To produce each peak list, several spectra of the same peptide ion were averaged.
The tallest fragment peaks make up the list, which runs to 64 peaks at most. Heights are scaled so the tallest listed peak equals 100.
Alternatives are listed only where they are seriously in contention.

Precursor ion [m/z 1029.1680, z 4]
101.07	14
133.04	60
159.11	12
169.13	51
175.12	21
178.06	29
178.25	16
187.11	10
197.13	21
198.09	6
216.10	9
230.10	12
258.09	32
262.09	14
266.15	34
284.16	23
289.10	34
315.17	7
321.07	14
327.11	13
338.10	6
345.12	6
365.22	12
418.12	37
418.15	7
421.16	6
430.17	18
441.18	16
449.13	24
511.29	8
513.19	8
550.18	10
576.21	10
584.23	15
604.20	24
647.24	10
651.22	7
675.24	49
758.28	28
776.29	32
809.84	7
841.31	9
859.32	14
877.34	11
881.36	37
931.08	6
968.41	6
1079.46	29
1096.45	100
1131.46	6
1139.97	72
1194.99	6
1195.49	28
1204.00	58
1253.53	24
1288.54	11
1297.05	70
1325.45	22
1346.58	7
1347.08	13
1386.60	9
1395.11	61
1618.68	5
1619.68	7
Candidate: PC(cam)C(cam)WATTC(cam)C(cam)QPVSVQSPC(cam)C(cam)RPPC(cam)GQPTPC(cam)STTC(cam)R
Assignment confidence: high, 99%
Mods: carbamidomethylation on C2, carbamidomethylation on C3, carbamidomethylation on C8, carbamidomethylation on C9, carbamidomethylation on C18, carbamidomethylation on C19, carbamidomethylation on C23, carbamidomethylation on C29 and carbamidomethylation on C33; Bond coverage: 16 of 33
Fragment matches: 175.12 = y1, 881.36 = y7, 441.18 = y7 2+, 1079.46 = y9, 1618.68 = y14, 809.84 = y14 2+, 1096.45 = y18 2+, 1139.97 = y19 2+, 1204.00 = y20 2+, 1253.53 = y21 2+, 1346.58 = y23 2+, 1395.11 = y24 2+, 258.09 = b2, 418.12 = b3, 604.20 = b4, 675.24 = b5, 776.29 = b6, 877.34 = b7, 1325.45 = b10, 1131.46 = y19-NH3 2+, 1194.99 = y20-H2O 2+, 1195.49 = y20-NH3 2+, 1386.60 = y24-NH3 2+, 758.28 = b6-H2O, 859.32 = b7-H2O, 230.10 = a2, 576.21 = a4, 647.24 = a5, 159.11 = internal VS-CO, 169.13 = internal PV-CO, 187.11 = internal VS, 197.13 = internal PV, 198.09 = internal QS-H2O, 216.10 = internal QS, 262.09 = internal TC(cam), 266.15 = internal PVS-H2O, 284.16 = internal PVS, 289.10 = internal C(cam)Q, 315.17 = internal SVQ, 321.07 = internal C(cam)C(cam), 327.11 = internal SPC(cam)-H2O, 345.12 = internal SPC(cam), 418.15 = internal C(cam)WA, 449.13 = internal C(cam)C(cam)Q, 511.29 = internal PVSVQ, 550.18 = internal TC(cam)C(cam)Q, 101.07 = imm Q, 133.04 = imm C(cam), 1347.08 = y23 2+ M+1, 1619.68 = y14 M+1

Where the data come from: Sample organism: Homo sapiens. Precursor fragmentation: HCD.